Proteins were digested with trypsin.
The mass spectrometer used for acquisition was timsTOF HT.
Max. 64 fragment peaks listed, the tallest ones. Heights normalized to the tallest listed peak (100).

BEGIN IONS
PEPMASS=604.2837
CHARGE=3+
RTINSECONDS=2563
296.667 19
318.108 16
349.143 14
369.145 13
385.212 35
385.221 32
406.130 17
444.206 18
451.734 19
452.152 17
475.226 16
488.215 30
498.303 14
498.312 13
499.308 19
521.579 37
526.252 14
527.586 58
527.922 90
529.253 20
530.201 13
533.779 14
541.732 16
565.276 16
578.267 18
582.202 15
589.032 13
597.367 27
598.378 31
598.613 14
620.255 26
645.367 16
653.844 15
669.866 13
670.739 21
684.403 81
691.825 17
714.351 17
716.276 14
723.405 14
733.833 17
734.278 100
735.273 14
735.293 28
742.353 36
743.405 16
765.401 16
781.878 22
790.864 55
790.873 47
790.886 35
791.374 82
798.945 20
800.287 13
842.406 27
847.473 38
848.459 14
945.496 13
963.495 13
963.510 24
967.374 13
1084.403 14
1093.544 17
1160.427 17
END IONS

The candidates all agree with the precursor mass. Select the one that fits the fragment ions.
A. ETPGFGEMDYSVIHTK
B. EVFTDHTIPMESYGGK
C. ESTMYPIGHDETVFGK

The answer is ETPGFGEMDYSVIHTK, option A. Matching the b and y ions to the spectrum gives 8 for A, 0 for B and 0 for C.

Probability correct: 99%
Peak assignments: 385.221 [y3] | 498.303 [y4] | 597.367 [y5] | 684.403 [y6] | 847.473 [y7] | 1093.544 [y9] | 742.353 [y13^2+] | 790.873 [y14^2+] | 527.586 [y14^3+] | 733.833 [y13-NH3^2+] | 781.878 [y14-H2O^2+] | 598.613 [precursor-NH3^3+] | 488.215 [int. PGFGE] | 527.922 [y14^3+ 13C] | 791.374 [y14^2+ 13C]